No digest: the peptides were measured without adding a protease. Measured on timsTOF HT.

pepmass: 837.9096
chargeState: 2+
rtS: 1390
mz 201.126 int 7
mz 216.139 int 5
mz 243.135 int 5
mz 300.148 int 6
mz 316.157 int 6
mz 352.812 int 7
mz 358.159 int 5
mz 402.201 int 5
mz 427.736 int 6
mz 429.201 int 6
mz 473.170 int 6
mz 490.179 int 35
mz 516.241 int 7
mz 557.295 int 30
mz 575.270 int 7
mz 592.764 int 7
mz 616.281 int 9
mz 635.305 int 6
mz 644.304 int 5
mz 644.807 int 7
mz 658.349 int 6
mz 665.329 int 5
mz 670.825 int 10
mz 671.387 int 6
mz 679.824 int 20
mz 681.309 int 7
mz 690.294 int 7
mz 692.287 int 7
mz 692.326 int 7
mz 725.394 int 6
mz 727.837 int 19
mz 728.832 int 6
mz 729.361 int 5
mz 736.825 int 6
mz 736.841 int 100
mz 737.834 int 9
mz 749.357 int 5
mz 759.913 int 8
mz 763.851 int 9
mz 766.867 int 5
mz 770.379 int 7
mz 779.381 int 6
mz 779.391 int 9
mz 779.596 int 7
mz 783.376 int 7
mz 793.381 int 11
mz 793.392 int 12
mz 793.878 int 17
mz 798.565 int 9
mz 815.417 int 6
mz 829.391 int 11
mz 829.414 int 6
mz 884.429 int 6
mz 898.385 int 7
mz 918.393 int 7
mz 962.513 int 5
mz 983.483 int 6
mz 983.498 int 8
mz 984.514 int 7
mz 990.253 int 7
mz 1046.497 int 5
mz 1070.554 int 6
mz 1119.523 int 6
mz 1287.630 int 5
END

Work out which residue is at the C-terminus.
Alanine (A)

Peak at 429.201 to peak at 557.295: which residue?
The gap amounts to 128.094; the matching residue is lysine (K) at residue mass 128.095.

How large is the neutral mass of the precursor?
Evaluating 2 × (m/z − 1.00728) gives 1673.805 Da.

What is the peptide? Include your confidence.
LEDAKPESISDTADLA
Assignment confidence: 0.99
Other possibilities: n/a

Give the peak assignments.
243.135	b2
358.159	b3
429.201	b4
557.295	b5
783.376	b7
983.498	b9
1070.554	b10
736.841	b14 2+
793.381	b15 2+
635.305	b12-NH3 2+
670.825	b13-NH3 2+
727.837	b14-H2O 2+
829.391	precursor-NH3 2+
793.878	b15 2+ 13C

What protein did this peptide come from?
Lon protease homolog 2, peroxisomal (Lonp2, Q9DBN5), residues 605 to 620.

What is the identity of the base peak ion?
The ion b14 2+ gives the peak at m/z 736.841; it corresponds to the first 14 residues (LEDAKPESISDTAD), charge 2+.